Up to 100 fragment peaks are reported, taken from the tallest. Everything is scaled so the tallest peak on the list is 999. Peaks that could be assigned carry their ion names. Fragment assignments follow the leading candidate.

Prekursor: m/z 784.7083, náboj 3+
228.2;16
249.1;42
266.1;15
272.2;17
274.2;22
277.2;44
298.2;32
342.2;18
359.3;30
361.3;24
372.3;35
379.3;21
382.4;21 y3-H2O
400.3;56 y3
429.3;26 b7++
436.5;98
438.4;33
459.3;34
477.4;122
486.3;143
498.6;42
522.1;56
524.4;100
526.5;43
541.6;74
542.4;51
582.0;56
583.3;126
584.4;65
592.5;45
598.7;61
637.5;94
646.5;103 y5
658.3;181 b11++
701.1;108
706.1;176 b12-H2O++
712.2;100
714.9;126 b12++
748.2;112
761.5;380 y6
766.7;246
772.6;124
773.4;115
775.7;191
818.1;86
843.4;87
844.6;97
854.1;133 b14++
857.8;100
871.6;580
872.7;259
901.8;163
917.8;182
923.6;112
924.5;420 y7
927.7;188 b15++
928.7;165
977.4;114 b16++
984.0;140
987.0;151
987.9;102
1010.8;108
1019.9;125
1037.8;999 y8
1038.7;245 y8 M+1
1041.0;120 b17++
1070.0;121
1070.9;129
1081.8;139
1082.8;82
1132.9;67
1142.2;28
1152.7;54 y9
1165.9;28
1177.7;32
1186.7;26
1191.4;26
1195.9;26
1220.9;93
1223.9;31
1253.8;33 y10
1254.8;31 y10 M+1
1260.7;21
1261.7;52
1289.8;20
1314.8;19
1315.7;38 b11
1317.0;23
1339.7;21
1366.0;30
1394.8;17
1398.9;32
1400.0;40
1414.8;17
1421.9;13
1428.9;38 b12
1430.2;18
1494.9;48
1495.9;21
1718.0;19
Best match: YK[Label:13C(6)15N(2)]NANEEELTDIYDFVQSR[Label:13C(6)15N(4)] [high, 99%]
Formula: C90[13C]12H152N20[15N]6O37 | Precursor error: -0.2 ppm | Matched intensity: 36% | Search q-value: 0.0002 | Protein match: UPF0435 protein SAV1880 (SAV1880, Q99T01) | Protein positions: 29-47 | Residues whose order the peaks leave open: Y1-E7, E8-L9, S18-R19

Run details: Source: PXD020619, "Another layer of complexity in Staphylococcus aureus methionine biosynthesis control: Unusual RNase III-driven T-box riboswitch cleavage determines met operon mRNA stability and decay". The sample was taken from Staphylococcus aureus subsp. aureus str. Newman. Conditions of this sample: strain: Newman; material: cells; medium: chemically defined medium without methionine; treatment: methionine addition after methionine deprivation; dose: 10 mM methionine. The protein sample was treated with trypsin for digestion. Fragments were measured at unit resolution, so match them within 0.5 m/z.